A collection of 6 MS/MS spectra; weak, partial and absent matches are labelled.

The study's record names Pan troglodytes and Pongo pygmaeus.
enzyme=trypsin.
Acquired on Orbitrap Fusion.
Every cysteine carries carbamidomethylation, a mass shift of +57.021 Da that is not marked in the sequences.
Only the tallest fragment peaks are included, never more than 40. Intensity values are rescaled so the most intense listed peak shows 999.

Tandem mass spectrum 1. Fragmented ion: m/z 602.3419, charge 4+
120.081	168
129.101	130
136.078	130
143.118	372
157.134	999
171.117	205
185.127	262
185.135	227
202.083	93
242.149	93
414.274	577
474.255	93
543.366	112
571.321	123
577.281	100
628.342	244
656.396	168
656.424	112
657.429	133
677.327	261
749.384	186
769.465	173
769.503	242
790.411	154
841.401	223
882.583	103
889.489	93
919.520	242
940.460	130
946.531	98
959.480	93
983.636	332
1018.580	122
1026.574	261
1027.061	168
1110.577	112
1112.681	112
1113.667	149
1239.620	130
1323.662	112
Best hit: AIGISNFNHLQVETILNKPGLK
Confidence: high, 90%
Modified residues: none; Precursor mass error: -1.9 ppm; Bond coverage: 9 of 21
Ions assigned: 157.134 [a2], 414.274 [y4], 983.636 [y9], 185.127 [b2], 1026.574 [y18^2], 769.503 [y7], 120.081 [imm(F)], 656.396 [y6], 1112.681 [y10], 882.583 [y8], 202.083 [internal SN], 242.149 [b3]

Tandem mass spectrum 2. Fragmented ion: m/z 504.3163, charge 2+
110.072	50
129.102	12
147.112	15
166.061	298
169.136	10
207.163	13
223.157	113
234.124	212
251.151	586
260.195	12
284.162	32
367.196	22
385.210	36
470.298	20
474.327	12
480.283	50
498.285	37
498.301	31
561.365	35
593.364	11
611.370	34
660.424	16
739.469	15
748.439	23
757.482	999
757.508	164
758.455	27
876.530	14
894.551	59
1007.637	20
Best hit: IHPVSTIIK
Confidence: very high, 99%
Modified residues: none; Precursor mass error: +0.5 ppm; Bond coverage: 7 of 8
Ions assigned: 757.482 [y7], 251.151 [b2], 223.157 [a2], 894.551 [y8], 110.072 [imm(H)], 385.210 [internal PVST], 561.365 [y5], 284.162 [internal PVS], 748.439 [b7], 660.424 [y6], 147.112 [y1], 739.469 [y7-H2O], 876.530 [y8-H2O], 260.195 [y2], 129.102 [y1-H2O], 474.327 [y4]

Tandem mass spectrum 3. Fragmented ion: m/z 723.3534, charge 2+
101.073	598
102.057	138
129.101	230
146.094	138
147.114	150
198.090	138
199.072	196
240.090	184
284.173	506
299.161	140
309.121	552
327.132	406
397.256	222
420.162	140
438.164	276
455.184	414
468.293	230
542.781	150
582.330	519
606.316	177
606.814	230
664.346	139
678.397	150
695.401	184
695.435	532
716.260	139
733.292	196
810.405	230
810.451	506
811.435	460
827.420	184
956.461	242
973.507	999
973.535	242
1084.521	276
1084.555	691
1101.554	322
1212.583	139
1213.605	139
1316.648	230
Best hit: ESQQYDLNALHK
Confidence: very high, 99%
Modified residues: none; Precursor mass error: -1.7 ppm; Bond coverage: 9 of 11; Organism: Pongo pygmaeus
Ions assigned: 973.507 [y8], 1084.555 [y9-NH3], 582.330 [y5], 284.173 [y2], 810.451 [y7], 455.184 [b4-H2O], 327.132 [b3-H2O], 1101.554 [y9], 129.101 [y1-H2O], 468.293 [y4], 606.814 [y10-NH3^2], 1316.648 [y11], 397.256 [y3], 199.072 [b2-H2O], 733.292 [b6-H2O], 606.316 [y10-H2O^2], 147.114 [y1], 542.781 [y9-NH3^2], 678.397 [y6-NH3], 1212.583 [y10-NH3], 102.057 [a1]

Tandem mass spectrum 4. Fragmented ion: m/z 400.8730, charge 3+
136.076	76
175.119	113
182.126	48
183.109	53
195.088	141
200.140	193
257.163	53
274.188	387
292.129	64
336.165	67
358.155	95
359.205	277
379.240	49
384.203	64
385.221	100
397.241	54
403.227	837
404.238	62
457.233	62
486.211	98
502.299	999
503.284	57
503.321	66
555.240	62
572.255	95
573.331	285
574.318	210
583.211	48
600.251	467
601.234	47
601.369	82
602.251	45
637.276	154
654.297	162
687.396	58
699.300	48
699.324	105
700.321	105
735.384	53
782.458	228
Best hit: GHYQNVVEVR
Confidence: very high, 99%
Modified residues: none; Precursor mass error: -6.3 ppm; Bond coverage: 8 of 9
Ions assigned: 502.299 [y4], 403.227 [y3], 600.251 [b5], 274.188 [y2], 195.088 [b2], 175.119 [y1], 699.324 [b6], 385.221 [y3-H2O], 486.211 [b4], 358.155 [b3], 572.255 [a5], 601.369 [y5], 136.076 [imm(Y)], 292.129 [internal YQ], 257.163 [y2-NH3]

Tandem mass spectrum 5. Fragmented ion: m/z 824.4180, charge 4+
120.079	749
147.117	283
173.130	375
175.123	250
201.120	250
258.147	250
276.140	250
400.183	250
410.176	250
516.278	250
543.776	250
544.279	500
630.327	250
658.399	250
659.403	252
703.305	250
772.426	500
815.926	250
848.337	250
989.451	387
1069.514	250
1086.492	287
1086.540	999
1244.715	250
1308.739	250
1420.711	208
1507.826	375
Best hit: SIGIQKPVGHVDIYPNGGTFQPGCNIGEAIR
Confidence: low, 60%
Ions assigned: 1086.540 [y10], 120.079 [imm(F)], 772.426 [y7], 173.130 [a2], 1507.826 [b14], 201.120 [b2], 258.147 [b3], 543.776 [y10^2], 658.399 [y6], 1069.514 [y10-NH3]

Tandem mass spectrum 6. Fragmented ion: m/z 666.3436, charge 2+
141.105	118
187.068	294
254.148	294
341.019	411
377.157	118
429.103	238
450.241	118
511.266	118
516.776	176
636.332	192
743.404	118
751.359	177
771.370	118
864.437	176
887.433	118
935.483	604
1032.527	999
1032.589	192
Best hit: EGIPALDNFLDK
Confidence: very high, 98%
Modified residues: none; Precursor mass error: -3.2 ppm; Bond coverage: 6 of 11
Ions assigned: 1032.527 [y9], 935.483 [y8], 187.068 [b2], 636.332 [y5], 751.359 [y6], 516.776 [y9^2], 864.437 [y7], 450.241 [b5-H2O]